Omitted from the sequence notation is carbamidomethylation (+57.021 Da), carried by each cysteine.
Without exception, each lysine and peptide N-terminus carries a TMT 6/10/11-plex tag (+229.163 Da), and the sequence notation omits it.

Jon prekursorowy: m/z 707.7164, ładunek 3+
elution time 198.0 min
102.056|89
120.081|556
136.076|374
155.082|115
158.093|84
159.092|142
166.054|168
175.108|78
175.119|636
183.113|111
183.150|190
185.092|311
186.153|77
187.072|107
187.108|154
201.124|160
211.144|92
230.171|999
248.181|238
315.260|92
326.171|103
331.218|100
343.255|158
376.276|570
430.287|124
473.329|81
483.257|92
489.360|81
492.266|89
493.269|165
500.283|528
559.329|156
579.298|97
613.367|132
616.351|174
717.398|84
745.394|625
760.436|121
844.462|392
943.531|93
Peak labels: 175.119 y1, 500.283 y4, 613.367 y5, 760.436 y6, 331.218 b1, 430.287 b2, 559.329 b3, 616.351 b4, 745.394 b5, 844.462 b6, 943.531 b7, 158.093 y1-NH3, 483.257 y4-NH3, 717.398 a5, 183.113 VT-H2O internal, 183.150 LP-CO internal, 187.072 EG internal, 201.124 VT internal, 211.144 LP internal, 326.171 PLD internal, 102.056 imm(E), 120.081 imm(F), 230.171 whole tag
Peptide: TVEGEVVTTTDFLPLDR
Probability correct: 99%
Calculated monoisotopic mass: 2120.1204 Da
Precursor error: +3.3 ppm
Matched intensity: 66%
Bond coverage: 11 of 16
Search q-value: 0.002
Protein: 4-hydroxy-3-methylbut-2-enyl diphosphate reductase (EMIHUDRAFT_112566, R1EYP7)
Position in protein: 472-488
Observed mass: 2120.127 Da

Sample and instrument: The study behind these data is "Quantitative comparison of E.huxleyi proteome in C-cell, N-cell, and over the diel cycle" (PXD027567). organism=Emiliania huxleyi. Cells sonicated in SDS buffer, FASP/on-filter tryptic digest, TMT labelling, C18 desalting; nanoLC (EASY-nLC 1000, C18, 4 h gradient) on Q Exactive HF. The protease here was trypsin. Instrument and fragmentation method: Q Exactive HF, HCD.